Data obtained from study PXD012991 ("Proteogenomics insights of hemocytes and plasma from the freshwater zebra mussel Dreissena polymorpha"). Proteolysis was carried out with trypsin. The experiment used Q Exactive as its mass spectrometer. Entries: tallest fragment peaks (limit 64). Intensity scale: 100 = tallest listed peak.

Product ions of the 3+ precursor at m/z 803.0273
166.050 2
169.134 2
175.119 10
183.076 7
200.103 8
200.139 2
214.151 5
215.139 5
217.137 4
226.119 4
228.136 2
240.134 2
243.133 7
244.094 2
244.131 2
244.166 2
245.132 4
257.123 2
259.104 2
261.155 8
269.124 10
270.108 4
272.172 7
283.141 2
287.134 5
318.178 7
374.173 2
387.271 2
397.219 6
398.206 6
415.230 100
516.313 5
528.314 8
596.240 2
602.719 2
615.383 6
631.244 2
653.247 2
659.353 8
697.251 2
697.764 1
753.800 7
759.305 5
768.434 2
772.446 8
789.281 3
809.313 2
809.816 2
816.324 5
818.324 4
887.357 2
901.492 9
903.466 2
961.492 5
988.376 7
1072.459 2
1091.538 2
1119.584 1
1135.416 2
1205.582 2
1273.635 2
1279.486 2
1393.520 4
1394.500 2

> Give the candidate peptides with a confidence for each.
AQGSDHGYGDM(ox)SGNLEIMIPGNK
Confidence: 0.99

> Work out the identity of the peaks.
183.076 b2-17, 200.103 b2, 200.139 internal NL-28, 215.139 internal LE-28, 217.137 internal IM-28, 228.136 internal NL, 243.133 internal LE, 244.131 y2-17, 245.132 internal IM, 257.123 b3, 259.104 internal SGN, 261.155 y2, 269.124 internal PGN, 318.178 y3, 374.173 internal EIM, 397.219 y4-18, 398.206 y4-17, 415.230 y4, 528.314 y5, 596.240 b6, 602.719 b12-18^2, 659.353 y6, 697.251 b14^2, 753.800 b15^2, 772.446 y7, 809.313 b16-18^2, 809.816 b16-17^2, 816.324 b8, 818.324 b16^2, 901.492 y8, 988.376 b10, 1135.416 b11, 1279.486 b13, 1393.520 b14